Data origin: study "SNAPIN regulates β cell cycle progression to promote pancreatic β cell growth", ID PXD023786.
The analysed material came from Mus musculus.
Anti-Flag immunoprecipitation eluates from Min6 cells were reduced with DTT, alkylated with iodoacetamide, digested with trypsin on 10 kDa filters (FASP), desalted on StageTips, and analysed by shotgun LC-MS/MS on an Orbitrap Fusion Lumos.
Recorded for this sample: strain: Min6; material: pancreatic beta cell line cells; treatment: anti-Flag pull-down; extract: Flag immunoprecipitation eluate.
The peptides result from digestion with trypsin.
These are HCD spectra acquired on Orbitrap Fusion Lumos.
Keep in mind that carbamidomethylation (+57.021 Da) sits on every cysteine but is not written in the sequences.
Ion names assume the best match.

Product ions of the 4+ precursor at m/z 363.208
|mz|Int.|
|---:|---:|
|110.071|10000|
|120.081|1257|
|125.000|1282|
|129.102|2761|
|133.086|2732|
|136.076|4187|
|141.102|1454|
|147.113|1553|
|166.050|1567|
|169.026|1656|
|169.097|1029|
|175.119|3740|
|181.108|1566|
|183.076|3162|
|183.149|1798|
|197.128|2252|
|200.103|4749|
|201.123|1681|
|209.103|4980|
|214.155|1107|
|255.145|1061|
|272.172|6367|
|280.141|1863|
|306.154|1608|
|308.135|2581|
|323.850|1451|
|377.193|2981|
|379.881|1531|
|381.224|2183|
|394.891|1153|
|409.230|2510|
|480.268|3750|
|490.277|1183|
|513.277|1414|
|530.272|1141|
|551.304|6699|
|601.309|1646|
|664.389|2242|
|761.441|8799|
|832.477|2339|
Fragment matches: y1 175.119, y2 272.172, y3 409.230, y4 480.268, y5 551.304, y6 664.389, y7 761.441, y7 2+ 381.224, y8 832.477, y9 3+ 323.850, y11 3+ 379.881, b2 200.103, y2-NH3 255.145, b2-NH3 183.076, b6-NH3 601.309, int PA-CO 141.102, int PA 169.097, int AH-CO 181.108, int AH 209.103, int AHA 280.141, int PAH 306.154, int PAHA 377.193, int PLAAH 490.277, imm H 110.071
Call: AQLPAHAPLAAHPR, near certain, 99%
PTMs: none; Molecular formula: C65H104N22O16; Calculated mass: 1448.8001 Da; Intensity explained: 72%; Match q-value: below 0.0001; Organism: Mus musculus; Measured neutral mass: 1448.803 Da; Residues whose order the peaks leave open: A1-Q2, P4-A5